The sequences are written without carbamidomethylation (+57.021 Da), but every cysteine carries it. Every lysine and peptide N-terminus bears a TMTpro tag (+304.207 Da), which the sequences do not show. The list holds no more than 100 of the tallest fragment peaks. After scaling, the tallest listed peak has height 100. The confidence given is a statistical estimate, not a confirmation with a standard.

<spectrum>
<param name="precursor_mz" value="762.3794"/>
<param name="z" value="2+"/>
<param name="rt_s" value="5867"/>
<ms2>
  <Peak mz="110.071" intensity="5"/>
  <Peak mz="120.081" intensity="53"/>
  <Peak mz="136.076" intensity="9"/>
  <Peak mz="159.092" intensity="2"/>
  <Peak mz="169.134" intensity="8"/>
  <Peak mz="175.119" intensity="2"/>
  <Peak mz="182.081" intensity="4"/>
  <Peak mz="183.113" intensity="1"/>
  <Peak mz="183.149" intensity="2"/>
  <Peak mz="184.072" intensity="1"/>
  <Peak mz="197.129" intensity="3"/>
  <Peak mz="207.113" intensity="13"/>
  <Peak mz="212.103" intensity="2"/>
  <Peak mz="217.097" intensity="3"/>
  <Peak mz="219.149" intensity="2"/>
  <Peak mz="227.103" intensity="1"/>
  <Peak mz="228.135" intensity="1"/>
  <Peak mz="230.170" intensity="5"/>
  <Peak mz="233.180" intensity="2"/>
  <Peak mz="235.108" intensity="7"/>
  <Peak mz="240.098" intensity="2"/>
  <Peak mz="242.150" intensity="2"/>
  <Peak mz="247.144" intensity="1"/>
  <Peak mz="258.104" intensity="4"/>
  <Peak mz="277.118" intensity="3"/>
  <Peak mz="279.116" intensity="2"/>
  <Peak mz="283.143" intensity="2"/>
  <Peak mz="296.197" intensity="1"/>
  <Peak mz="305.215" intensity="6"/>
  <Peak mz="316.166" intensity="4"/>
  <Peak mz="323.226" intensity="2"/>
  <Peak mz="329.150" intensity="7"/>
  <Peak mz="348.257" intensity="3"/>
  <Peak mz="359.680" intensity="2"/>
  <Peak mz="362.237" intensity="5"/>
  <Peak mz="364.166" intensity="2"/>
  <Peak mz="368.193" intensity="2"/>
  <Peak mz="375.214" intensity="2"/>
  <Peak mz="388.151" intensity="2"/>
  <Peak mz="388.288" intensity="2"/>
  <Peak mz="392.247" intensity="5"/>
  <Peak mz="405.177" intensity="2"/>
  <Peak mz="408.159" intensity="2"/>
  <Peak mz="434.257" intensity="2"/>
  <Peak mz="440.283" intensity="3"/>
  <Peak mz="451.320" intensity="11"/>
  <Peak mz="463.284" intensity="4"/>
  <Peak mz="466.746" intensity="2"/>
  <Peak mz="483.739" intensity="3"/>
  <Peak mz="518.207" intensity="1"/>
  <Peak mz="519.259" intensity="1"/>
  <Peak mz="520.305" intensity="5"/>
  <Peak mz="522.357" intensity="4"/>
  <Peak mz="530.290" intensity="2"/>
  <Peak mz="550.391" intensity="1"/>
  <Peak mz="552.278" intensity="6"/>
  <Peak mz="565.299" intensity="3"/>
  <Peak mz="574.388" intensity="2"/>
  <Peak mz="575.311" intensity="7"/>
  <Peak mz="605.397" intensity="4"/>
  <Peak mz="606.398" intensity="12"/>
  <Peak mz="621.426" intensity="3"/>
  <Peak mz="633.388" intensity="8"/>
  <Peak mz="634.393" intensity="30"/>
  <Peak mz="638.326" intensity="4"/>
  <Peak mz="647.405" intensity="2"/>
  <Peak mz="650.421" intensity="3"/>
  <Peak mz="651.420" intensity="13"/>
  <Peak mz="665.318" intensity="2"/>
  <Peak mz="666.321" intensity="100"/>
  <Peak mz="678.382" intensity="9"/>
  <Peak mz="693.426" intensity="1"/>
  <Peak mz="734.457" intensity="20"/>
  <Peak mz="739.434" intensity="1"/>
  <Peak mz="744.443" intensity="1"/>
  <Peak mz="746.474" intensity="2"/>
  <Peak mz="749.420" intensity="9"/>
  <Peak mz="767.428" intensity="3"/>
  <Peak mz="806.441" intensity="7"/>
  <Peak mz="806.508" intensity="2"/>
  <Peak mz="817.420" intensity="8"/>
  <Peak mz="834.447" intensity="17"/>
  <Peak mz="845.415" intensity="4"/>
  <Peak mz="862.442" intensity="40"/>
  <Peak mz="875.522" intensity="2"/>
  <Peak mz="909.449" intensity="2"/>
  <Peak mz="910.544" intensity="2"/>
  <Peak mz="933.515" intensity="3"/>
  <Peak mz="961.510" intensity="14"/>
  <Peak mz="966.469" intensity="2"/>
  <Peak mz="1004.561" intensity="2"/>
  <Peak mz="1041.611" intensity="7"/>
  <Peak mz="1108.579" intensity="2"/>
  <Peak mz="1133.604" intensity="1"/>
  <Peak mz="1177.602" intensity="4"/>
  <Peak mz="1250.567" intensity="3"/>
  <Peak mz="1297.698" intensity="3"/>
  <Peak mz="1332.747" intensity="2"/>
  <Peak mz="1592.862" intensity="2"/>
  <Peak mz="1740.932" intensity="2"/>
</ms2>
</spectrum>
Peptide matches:
  SCNPVVFSFY: 0.99
Formula: C65[13C]7H103N13[15N]2O19S
Calculated monoisotopic mass: 1522.7451 Da
Precursor error: -0.6 ppm
Cleavages seen: 8 of 9
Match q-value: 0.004
Protein: Dmx-like 2 (Dmxl2, F1M3W5)
Position in protein: 1833-1842
Taxon: Rattus norvegicus
Peptide ends: one end was not made by the enzyme
Residues whose order the peaks leave open: P4-V5
Fragment assignments:
| m/z | ion |
|---|---|
| 120.081 | imm F |
| 136.076 | imm Y |
| 169.134 | internal PV-CO |
| 182.081 | y1 |
| 197.129 | internal PV |
| 207.113 | internal FS-CO |
| 212.103 | internal NP |
| 217.097 | internal FS-H2O |
| 219.149 | internal VF-CO |
| 235.108 | internal FS |
| 247.144 | internal VF |
| 296.197 | internal PVV |
| 305.215 | cleaved tag |
| 329.150 | y2 |
| 392.247 | b1 |
| 552.278 | b2 |
| 638.326 | a3 |
| 666.321 | b3 |
| 834.447 | a5 |
| 845.415 | b5-NH3 |
| 862.442 | b5 |
| 933.515 | a6 |
| 961.510 | b6 |
| 1108.579 | b7 |
| 1177.602 | b8-H2O |

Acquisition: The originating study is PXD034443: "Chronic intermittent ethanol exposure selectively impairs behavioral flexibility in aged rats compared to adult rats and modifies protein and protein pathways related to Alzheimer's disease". organism=Rattus norvegicus. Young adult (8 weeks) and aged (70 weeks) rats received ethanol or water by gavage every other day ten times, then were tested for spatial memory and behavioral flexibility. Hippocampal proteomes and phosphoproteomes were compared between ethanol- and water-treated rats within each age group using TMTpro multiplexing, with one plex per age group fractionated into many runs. Sample conditions: material: hippocampus; time: young adult (8 weeks old at start); tmt mix: ethanol gavage and water gavage rats; fraction: 10. The digest was prepared with trypsin. Which instrument? Q Exactive HF.